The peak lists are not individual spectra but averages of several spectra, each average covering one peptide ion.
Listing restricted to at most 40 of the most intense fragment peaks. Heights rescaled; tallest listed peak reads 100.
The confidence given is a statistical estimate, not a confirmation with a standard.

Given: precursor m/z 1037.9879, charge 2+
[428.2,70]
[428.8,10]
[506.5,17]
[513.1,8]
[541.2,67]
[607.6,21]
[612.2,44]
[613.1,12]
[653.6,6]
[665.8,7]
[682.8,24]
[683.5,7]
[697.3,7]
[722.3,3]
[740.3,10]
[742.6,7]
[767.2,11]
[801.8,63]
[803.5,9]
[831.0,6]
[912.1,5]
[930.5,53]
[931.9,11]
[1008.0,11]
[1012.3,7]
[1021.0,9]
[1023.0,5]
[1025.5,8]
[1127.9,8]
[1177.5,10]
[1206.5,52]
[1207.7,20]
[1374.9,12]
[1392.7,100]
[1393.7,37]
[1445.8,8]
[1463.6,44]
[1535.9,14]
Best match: C(+39.99)LNGLAAGEYLEGHTSMIR, 0.99
Modifications: cyclised carbamidomethylation on C1; Calculated mass: 2073.9612 Da; Share of listed intensity explained: 70%; Cleavages seen: 9 of 18; From protein: Gamma-aminobutyraldehyde dehydrogenase (patD, P77674); Residues: 117-135; Stretches of unproven order: C1-G4, Y10-L11, E12-H14, S16-R19
Fragment assignments:
[428.2,70] <b4>
[428.8,10] <n/a>
[506.5,17] <y4>
[513.1,8] <n/a>
[541.2,67] <b5>
[607.6,21] <y5>
[612.2,44] <b6>
[613.1,12] <b6 M+1>
[653.6,6] <n/a>
[665.8,7] <n/a>
[682.8,24] <n/a>
[683.5,7] <b7>
[697.3,7] <y12(2+)>
[722.3,3] <b8-18>
[740.3,10] <b8>
[742.6,7] <n/a>
[767.2,11] <n/a>
[801.8,63] <n/a>
[803.5,9] <n/a>
[831.0,6] <n/a>
[912.1,5] <n/a>
[930.5,53] <y8>
[931.9,11] <n/a>
[1008.0,11] <n/a>
[1012.3,7] <n/a>
[1021.0,9] <n/a>
[1023.0,5] <n/a>
[1025.5,8] <y9-18>
[1127.9,8] <n/a>
[1177.5,10] <n/a>
[1206.5,52] <y10>
[1207.7,20] <y10 M+1>
[1374.9,12] <n/a>
[1392.7,100] <y12>
[1393.7,37] <y12 M+1>
[1445.8,8] <y13-18>
[1463.6,44] <y13>
[1535.9,14] <n/a>

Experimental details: Species: Escherichia coli. MS/MS fragmentation: CID. MS2 resolution: low (0.5 m/z tolerance).